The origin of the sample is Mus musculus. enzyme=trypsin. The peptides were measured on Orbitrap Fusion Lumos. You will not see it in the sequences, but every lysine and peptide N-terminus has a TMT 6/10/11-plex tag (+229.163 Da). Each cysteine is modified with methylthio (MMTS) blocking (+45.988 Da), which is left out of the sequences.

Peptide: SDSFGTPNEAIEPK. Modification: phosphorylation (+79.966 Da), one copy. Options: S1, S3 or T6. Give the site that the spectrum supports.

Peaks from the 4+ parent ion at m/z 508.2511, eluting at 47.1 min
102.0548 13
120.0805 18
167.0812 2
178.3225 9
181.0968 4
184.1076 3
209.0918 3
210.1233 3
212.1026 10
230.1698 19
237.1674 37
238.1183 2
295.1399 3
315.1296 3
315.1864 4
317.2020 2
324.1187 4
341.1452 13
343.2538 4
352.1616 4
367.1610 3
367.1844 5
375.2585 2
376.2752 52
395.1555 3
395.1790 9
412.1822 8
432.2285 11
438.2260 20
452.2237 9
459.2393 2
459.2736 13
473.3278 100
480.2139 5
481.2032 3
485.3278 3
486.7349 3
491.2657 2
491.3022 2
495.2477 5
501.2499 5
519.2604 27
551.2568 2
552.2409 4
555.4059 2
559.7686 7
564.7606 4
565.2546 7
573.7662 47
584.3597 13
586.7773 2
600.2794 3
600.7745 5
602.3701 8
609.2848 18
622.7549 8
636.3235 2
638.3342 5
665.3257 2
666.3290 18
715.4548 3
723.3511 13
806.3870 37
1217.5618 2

The site that agrees with b3+ at 519.2604, b4+ at 666.3290 and b5+ at 723.3511 is T6 and not S3. T6 fits b3+ at 519.2604, b4+ at 666.3290 and b5+ at 723.3511; the alternative, S1, fails to. It sits on T6: SDSFGT(+79.97)PNEAIEPK.

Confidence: 99%
Matched peaks: 102.0548 Imm-E, 120.0805 Imm-F, 184.1076 int PN-CO, 212.1026 int PN, 230.1698 intact tag, 237.1674 y2++, 315.1296 int NEA, 317.2020 b1+, 341.1452 int PNE, 376.2752 y1+, 412.1822 int PNEA, 432.2285 b2+, 473.3278 y2+, 491.2657 a3+, 501.2499 b3-H2O+, 519.2604 b3+, 584.3597 y3-H2O+, 602.3701 y3+, 638.3342 a4+, 666.3290 b4+, 715.4548 y4+, 723.3511 b5+, 806.3870 b6-H3PO4+, 1217.5618 b10-H3PO4+